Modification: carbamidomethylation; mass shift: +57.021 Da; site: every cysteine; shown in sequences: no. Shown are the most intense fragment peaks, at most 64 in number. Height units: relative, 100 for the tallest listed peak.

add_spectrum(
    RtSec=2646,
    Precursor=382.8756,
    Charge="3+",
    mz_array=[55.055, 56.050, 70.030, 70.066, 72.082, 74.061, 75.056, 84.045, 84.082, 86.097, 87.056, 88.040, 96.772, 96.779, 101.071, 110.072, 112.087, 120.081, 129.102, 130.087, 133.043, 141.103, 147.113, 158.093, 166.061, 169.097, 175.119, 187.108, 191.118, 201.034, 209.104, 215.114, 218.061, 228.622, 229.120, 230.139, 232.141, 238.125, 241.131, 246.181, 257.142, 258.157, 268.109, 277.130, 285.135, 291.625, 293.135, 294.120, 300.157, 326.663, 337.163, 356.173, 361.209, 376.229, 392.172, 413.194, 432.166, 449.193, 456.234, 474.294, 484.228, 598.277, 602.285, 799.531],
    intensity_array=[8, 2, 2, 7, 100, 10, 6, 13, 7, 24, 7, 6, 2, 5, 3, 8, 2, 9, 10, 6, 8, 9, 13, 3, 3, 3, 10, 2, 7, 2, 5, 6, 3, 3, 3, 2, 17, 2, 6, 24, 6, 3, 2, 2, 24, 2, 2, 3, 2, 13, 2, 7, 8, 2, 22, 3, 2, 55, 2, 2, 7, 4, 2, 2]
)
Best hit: TRTQDAIDVK - 99%
Monoisotopic mass: 1145.6041 Da | Precursor error: +0.8 ppm | Bond coverage: 6 of 9 | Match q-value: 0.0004
What each peak is:
* 72.082 = imm V
* 86.097 = imm L/I
* 246.181 = y2
* 147.113 = y1
* 84.045 = imm Q-NH3
* 129.102 = y1-H2O
* 74.061 = y1²⁺
* 361.209 = y3
* 84.082 = imm K-NH3
* 130.087 = y1-NH3
* 88.040 = imm D
* 241.131 = b2-NH3
* 101.071 = imm Q
* 258.157 = b2
* 337.163 = b6²⁺
* 300.157 = int(DAI)
* 112.087 = imm R-NH3
* 293.135 = b5-NH3²⁺
* 474.294 = y4
* 602.285 = b5
Probably co-isolated: FHAGANVGCGR, charge 3, m/z 382.51; its peaks: y1 175.119, y2 232.141, b2 285.135, b3 356.173, y3 392.172, b4 413.194, y4 449.193, b5 484.228, b6 598.277

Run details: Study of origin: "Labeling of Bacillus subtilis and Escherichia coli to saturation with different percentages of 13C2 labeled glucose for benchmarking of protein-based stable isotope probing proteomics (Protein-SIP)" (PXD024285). The study's record names Escherichia coli and Bacillus subtilis subsp. subtilis 6051-HGW. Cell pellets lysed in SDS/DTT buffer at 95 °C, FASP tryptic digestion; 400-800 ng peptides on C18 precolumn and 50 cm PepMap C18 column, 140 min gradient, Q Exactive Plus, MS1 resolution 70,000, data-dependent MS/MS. Recorded for this sample: strain: K12; material: cells; medium: M9 minimal medium with glucose; treatment: glucose-2-13C labeling; dose: 0% 13C2 glucose (natural abundance). Cleaved with trypsin. Acquired on Q Exactive Plus with HCD.